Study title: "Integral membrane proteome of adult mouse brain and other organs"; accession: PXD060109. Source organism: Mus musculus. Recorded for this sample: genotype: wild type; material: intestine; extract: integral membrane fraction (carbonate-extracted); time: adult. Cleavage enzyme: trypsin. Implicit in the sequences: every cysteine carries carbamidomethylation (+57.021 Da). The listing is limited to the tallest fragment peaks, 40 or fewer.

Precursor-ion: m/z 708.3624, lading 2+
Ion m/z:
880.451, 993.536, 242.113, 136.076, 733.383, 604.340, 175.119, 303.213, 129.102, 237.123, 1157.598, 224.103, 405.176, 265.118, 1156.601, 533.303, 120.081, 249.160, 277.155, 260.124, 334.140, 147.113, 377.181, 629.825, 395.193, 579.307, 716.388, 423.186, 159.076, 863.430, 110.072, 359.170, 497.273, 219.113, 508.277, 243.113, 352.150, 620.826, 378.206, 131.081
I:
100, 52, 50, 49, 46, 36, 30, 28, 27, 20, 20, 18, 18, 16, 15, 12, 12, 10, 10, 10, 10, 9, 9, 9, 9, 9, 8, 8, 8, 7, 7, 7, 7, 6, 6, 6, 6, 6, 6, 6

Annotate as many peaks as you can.
* 175.119 = y1 +R
* 303.213 = y2 +K
* 533.303 = y4 +TE
* 604.340 = y5 +A
* 733.383 = y6 +E
* 880.451 = y7 +F
* 993.536 = y8 +L
* 497.273 = y8++
* 1156.601 = y9 +Y
* 159.076 = b2 +AS
* 260.124 = b3 +T
* 423.186 = b4 +Y
* 863.430 = y7-NH3
* 242.113 = b3-H2O
* 405.176 = b4-H2O
* 131.081 = a2
* 395.193 = a4
* 237.123 = internal-TY-CO
* 249.160 = internal-YL-CO
* 265.118 = internal-TY
* 277.155 = internal-YL
* 334.140 = internal-STY-H2O
* 352.150 = internal-STY
* 120.081 = Imm-F
* 136.076 = Imm-Y
* 1157.598 = y9 iso1

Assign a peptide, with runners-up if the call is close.
#1 ASTYLFEATEKR, probability 0.99

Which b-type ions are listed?
b2, b3 and b4.

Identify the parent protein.
Calcium-activated chloride channel regulator 4A (Clca4a, Q6Q473), residues 60 to 71; the same sequence is also encoded elsewhere (other genes: 2).

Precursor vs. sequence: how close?
The calculated m/z equals 708.3619; accordingly, the error equals +0.7 ppm.